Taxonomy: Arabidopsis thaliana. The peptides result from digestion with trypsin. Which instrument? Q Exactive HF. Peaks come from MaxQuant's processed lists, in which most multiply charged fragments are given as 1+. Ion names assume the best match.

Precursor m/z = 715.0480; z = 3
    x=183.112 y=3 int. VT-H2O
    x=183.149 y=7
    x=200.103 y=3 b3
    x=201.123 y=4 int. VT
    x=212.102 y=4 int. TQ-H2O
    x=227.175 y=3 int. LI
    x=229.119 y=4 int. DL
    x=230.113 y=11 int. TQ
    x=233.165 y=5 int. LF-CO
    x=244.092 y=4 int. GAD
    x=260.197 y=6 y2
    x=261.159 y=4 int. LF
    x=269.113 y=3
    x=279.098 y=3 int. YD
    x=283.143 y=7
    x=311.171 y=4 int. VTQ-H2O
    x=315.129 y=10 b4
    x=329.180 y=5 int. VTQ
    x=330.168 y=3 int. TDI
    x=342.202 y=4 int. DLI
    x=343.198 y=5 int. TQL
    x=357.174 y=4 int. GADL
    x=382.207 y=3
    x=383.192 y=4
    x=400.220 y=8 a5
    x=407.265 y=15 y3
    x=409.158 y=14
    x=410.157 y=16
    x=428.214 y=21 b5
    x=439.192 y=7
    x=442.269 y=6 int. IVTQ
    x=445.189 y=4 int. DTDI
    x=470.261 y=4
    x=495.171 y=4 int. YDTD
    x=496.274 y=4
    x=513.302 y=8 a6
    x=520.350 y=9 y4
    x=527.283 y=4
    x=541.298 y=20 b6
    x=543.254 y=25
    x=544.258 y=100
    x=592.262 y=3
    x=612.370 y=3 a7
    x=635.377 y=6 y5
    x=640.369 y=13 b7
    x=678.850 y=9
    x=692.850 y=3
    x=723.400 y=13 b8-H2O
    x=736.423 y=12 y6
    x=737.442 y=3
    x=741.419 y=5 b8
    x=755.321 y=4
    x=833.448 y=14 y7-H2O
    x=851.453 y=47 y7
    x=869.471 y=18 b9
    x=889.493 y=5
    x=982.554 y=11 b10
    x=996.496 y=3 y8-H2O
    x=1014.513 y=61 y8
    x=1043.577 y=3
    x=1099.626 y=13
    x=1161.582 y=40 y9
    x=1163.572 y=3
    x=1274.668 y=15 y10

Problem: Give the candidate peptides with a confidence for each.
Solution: AGADLIVTQLFYDTDIFLK
Estimated confidence: 99%
Other contenders: -